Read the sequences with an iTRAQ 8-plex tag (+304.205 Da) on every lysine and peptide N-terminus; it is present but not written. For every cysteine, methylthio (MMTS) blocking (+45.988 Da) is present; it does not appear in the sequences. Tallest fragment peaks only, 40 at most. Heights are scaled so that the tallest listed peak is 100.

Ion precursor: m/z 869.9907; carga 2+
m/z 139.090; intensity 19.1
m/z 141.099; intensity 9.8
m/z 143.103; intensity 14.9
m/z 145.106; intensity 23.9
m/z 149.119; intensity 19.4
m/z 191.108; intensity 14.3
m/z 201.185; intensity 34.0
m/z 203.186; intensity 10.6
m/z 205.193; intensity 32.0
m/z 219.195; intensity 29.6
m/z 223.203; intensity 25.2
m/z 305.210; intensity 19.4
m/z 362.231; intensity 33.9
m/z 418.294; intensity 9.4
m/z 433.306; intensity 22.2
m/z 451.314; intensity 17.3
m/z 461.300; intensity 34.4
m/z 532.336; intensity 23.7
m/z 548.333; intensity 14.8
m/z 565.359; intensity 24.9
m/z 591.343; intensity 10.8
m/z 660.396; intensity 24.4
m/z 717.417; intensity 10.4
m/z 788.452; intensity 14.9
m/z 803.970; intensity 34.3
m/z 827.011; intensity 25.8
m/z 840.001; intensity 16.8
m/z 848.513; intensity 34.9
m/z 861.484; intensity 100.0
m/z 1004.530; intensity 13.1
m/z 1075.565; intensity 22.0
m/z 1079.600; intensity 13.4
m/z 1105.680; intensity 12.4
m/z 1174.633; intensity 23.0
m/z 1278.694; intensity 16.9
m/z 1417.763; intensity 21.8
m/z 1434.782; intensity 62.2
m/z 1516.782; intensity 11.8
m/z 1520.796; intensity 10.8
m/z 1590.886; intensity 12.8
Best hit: GVAQGASEAVKN (good, 90%)
Molecular formula: C60[13C]14H127N21[15N]2O24; Precursor mass error: -9.6 ppm; Bond coverage: 10 of 11; Measured neutral mass: 1737.967 Da; Specificity: one end was not made by the enzyme; Order not fixed by the main ion series: S7-E8
Annotated peaks:
m/z 305.210: tag ion
m/z 362.231: b(1)+
m/z 433.306: a(2)+
m/z 461.300: b(2)+
m/z 532.336: b(3)+
m/z 548.333: y(2)-NH3+
m/z 565.359: y(2)+
m/z 660.396: b(4)+
m/z 717.417: b(5)+
m/z 788.452: b(6)+
m/z 803.970: b(11)++
m/z 861.484: p-NH3++
m/z 1004.530: b(8)+
m/z 1075.565: b(9)+
m/z 1079.600: y(8)+
m/z 1174.633: b(10)+
m/z 1278.694: y(10)+

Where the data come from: Species listed for the study: Lupinus albus and Lupinus mutabilis. Experimental condition: material: embryonic axes; time: 96 h in vitro culture; medium: Heller medium. Proteins were cut into peptides with trypsin. Instrument of acquisition: Q Exactive.